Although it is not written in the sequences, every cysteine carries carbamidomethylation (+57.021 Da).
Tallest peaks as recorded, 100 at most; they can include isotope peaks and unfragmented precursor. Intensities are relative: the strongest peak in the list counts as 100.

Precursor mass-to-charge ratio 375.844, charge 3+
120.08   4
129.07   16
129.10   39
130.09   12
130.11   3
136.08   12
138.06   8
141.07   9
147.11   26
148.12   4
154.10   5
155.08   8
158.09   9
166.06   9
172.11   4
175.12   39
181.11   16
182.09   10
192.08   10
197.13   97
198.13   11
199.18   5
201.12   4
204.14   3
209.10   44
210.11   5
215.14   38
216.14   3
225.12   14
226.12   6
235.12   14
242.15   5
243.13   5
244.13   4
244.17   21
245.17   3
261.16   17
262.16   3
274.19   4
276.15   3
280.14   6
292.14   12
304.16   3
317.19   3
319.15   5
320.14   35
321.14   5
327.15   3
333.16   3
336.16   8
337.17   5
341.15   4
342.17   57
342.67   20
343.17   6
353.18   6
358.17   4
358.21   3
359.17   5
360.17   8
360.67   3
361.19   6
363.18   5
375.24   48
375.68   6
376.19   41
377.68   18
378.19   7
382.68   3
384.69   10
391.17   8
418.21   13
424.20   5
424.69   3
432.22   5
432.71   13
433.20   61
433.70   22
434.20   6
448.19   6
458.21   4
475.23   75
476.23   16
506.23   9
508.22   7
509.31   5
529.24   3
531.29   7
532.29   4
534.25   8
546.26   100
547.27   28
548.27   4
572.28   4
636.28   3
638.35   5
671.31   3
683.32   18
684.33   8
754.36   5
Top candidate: IEDPHTGDNK
Assignment confidence: 99%
Formula: C46H72N14O19
Monoisotopic mass: 1124.5098 Da
Explained intensity: 20%
Bond coverage: 7 of 9
Precursor neutral mass: 1124.510 Da
Residues the ladder does not order: I1-E2, G7-D8
Labelled peaks: y1 (147.11) | y2 (261.16) | y4 (433.20) | y5 (534.25) | y6 (671.31) | y6++ (336.16) | y7++ (384.69) | b2 (243.13) | b3 (358.17) | y1-H2O (129.10) | y1-NH3 (130.09) | y2-NH3 (244.13) | y6-H2O++ (327.15) | b2-H2O (225.12) | a2 (215.14) | y1-H2O 13C (130.11) | y1 13C (148.12) | a2 13C (216.14) | y2 13C (262.16) | y4 13C (434.20)
Likely also present: ELQAHAGGGER, charge 3, m/z 375.52; its peaks: y1 (175.12) | y2 (304.16) | y3 (361.19) | y4 (418.21) | y5 (475.23) | y6 (546.26) | y7 (683.32) | y8 (754.36)

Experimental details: Derived from Bombyx mori. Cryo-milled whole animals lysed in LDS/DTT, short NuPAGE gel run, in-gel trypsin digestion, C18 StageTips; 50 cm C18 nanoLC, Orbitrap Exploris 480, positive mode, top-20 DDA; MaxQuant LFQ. Sample details: material: whole animal; time: pupa, day 3 post-pupation; stage: pupa. The digest was prepared with trypsin. Instrument: Orbitrap Exploris 480, HCD.